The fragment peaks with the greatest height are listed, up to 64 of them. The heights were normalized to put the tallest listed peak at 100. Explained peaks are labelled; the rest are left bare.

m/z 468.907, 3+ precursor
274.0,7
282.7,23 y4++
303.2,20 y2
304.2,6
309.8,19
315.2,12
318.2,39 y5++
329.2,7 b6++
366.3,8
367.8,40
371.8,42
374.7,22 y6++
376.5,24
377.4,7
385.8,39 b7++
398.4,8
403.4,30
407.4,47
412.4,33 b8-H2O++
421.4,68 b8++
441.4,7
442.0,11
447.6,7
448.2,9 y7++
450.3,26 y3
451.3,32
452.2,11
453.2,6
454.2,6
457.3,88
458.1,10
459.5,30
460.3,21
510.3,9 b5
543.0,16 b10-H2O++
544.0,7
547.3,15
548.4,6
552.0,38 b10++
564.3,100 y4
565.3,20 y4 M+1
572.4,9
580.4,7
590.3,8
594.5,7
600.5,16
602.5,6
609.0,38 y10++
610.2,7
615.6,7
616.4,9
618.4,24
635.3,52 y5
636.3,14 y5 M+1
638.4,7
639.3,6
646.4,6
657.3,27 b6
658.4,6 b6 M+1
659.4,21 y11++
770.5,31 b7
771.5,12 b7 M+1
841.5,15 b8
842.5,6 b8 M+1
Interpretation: STAHLFLANM[+15.9949]QR
Estimated confidence: 99%
PTMs: oxidation on M10
Formula: C60H97N19O18S
Explained intensity: 53%
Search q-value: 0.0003
Observed mass: 1403.699 Da
Order not fixed by the main ion series: A3-L5, Q11-R12

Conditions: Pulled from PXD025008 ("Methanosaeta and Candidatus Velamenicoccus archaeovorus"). Recorded for this sample: run type: fraction series; organism: Methanosaeta and Candidatus Velamenicoccus archaeovorus (enrichment culture); material: cells; medium: methanogenic medium with limonene as carbon source; fraction: gel slice 10. The protease used was trypsin. The measurements used LTQ Orbitrap Velos as the mass spectrometer and CID for fragmentation. Expect fragment mass errors of up to 0.5 m/z.